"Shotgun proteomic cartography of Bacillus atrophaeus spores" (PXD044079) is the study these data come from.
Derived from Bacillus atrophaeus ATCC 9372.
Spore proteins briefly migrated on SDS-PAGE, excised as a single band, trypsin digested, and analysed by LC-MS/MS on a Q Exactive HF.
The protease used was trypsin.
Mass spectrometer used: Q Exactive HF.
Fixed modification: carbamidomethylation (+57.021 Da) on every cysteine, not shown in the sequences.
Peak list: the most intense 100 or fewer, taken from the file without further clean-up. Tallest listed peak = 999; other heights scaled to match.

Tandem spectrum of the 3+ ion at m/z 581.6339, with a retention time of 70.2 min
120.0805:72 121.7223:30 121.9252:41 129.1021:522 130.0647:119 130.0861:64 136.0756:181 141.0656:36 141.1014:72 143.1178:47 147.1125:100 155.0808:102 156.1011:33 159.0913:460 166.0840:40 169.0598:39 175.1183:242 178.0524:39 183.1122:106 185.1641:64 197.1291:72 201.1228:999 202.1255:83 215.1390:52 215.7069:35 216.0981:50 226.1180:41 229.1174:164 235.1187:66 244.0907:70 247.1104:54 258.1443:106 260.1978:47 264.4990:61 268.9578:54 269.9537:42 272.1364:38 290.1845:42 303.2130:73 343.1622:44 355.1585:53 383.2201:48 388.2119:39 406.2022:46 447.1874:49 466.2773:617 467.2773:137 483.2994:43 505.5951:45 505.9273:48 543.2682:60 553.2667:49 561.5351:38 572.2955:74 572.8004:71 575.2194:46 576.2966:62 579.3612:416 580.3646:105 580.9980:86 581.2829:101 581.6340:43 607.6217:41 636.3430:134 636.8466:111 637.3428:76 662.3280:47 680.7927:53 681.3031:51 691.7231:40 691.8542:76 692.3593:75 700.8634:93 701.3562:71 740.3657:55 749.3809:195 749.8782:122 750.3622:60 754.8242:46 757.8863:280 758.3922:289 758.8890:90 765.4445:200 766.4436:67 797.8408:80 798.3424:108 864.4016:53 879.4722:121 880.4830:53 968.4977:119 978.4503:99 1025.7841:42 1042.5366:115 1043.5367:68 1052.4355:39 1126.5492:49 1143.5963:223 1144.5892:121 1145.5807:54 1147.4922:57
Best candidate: DLNEKTYNWIYKR
Probability correct: 99%
Modifications: none
Calculated monoisotopic mass: 1741.8788 Da
Error: +0.6 ppm
Share of listed intensity explained: 65%
Protein match: Choline dehydrogenase (BATR1942_13340, A0ABM5M0C2)
Species: Bacillus atrophaeus
Assigned peaks: a2 201.1228; y3 466.2773; immonium W 159.0913; y4 579.3612; y11^2+ iso1 758.3922; y11^2+ 757.8863; y1 175.1183; y8 1143.5963; y5 765.4445; y11-NH3^2+ 749.3809; immonium Y 136.0756; b2 229.1174; y3 iso1 467.2773; y9^2+ 636.3430; y11-NH3^2+ iso1 749.8782; y6 879.4722; y7 1042.5366; y9^2+ iso1 636.8466; int(EK) 258.1443; y4 iso1 580.3646; b8 978.4503; y10^2+ 700.8634; y11^2+ iso2 758.8890; a2 iso1 202.1255; y10-H2O^2+ 691.8542; y9^2+ iso2 637.3428; y10-H2O^2+ iso1 692.3593; y8^2+ 572.2955; y2 303.2130; b6 701.3562; y8^2+ iso1 572.8004; int(NE) 244.0907; y7 iso1 1043.5367; y5 iso1 766.4436; b9-NH3 1147.4922; b7 864.4016; y6 iso1 880.4830; int(NE-CO) 216.0981; y8-NH3 1126.5492; y11^3+ iso1 505.9273; y5^2+ 383.2201; y11^3+ 505.5951; b3 343.1622; precursor^3+ 581.6340; y4^2+ 290.1845